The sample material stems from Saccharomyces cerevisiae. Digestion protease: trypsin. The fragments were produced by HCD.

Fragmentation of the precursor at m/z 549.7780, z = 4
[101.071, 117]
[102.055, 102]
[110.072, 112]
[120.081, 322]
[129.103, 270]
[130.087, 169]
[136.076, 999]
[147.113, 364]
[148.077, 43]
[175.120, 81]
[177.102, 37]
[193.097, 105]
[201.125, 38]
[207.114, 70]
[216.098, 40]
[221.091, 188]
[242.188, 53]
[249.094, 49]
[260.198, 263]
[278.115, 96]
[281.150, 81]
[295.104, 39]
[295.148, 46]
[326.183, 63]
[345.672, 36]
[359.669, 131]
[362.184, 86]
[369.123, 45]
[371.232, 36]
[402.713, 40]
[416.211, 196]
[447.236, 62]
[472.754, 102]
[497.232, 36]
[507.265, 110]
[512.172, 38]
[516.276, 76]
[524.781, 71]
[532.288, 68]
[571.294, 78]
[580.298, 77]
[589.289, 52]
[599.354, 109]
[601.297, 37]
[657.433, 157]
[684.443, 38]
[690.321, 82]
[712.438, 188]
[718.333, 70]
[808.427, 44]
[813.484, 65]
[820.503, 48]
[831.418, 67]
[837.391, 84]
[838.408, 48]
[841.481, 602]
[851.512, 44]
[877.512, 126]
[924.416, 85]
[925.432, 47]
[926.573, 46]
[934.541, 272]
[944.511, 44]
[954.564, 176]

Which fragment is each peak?
101.071 Imm-Q, 102.055 Imm-E, 110.072 Imm-H, 120.081 Imm-F, 129.103 y1-H2O, 130.087 y1-NH3, 136.076 Imm-Y, 147.113 y1, 201.125 int LS, 216.098 int SQ, 295.148 b5 2+, 345.672 y5 2+, 359.669 b6 2+, 416.211 b7 2+, 447.236 y3, 472.754 b8 2+, 507.265 b9-H2O 2+, 516.276 b9 2+, 571.294 b10-H2O 2+, 580.298 b10 2+, 589.289 b5, 690.321 y5, 718.333 b6, 831.418 b7, 837.391 y6, 924.416 y7, 944.511 b8

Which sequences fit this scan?
[Gln->pyro-Glu]-QRPSHELLSQLSFDQHYK
Chance of being right: 0.99

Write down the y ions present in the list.
y1, y3, y5, y6 and y7.

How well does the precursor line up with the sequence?
Theory gives m/z 549.7763; the error is then +3.2 ppm.